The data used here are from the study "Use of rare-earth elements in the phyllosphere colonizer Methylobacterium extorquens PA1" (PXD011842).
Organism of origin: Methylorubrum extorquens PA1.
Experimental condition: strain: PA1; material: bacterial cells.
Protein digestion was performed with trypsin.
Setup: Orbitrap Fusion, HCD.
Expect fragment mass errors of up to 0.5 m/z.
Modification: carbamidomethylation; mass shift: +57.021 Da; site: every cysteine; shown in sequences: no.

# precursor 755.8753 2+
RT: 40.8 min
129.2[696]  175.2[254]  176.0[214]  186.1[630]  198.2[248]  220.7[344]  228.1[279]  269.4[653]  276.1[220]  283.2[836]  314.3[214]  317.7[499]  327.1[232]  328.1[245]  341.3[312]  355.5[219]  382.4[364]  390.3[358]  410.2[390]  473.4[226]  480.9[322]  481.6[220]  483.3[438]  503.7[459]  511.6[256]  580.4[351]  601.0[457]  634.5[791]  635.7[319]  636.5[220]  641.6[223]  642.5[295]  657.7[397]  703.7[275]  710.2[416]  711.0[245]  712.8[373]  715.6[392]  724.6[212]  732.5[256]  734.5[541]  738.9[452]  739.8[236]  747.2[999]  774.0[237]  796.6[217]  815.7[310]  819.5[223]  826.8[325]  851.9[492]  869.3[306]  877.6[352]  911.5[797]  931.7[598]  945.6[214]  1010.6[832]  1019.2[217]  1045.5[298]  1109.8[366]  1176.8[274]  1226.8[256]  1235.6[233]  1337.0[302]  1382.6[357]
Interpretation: KGDTVVDTDEYIR
Confidence: secure, 99%
Close rivals: nothing close
Mods: none
Chemical formula: C64H103N17O25
Error: +3.3 ppm
Share of listed intensity explained: 31%
Bonds covered: 8 of 12
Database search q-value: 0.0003
Assigned peaks:
175.2  y1 +R
580.4  y4 +EYI
796.6  y6 +TD
911.5  y7 +D
1010.6  y8 +V
1109.8  y9 +V
1382.6  y12 +GDT
186.1  b2 +KG
715.6  b7
931.7  b9 +TD
283.2  b3-H2O
483.3  b5-H2O
473.4  a5
747.2  p-H2O²⁺